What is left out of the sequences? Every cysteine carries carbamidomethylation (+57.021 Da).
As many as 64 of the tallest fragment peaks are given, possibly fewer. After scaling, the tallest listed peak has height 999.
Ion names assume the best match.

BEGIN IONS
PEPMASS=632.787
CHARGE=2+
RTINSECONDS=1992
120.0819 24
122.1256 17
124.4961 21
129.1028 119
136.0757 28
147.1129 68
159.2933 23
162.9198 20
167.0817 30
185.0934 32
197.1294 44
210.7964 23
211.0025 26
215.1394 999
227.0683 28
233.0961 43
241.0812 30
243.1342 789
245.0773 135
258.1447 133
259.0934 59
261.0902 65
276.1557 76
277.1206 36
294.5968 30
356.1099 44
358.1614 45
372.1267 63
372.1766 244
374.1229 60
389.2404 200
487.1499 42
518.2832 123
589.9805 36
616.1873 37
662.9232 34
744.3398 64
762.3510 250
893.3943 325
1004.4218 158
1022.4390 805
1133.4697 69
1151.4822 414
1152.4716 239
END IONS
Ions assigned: 129.1028 -> y1-H2O; 147.1129 -> y1; 215.1394 -> a2; 227.0683 -> int ED-H2O; 233.0961 -> int EM-CO; 241.0812 -> int EE-H2O; 243.1342 -> b2; 245.0773 -> int ED; 258.1447 -> y2-H2O; 259.0934 -> int EE; 261.0902 -> int EM; 276.1557 -> y2; 356.1099 -> int EDE-H2O; 358.1614 -> int DEL; 372.1766 -> b3; 374.1229 -> int EDE; 389.2404 -> y3; 518.2832 -> y4; 744.3398 -> y6-H2O; 762.3510 -> y6; 893.3943 -> y7; 1004.4218 -> y8-H2O; 1022.4390 -> y8; 1133.4697 -> y9-H2O; 1151.4822 -> y9
Top candidate: IEEMEDELQ[+0.9840]K [firm]
Calculated mass: 1263.5540 Da
Share of listed intensity explained: 87%
Protein match: Transport and Golgi organization protein 1 homolog (MIA3, Q5JRA6)
Protein positions: 1573-1582
Observed mass: 1263.559 Da

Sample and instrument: Taxon: Homo sapiens. Enzyme used for proteolysis: trypsin. The fragmentation method was HCD.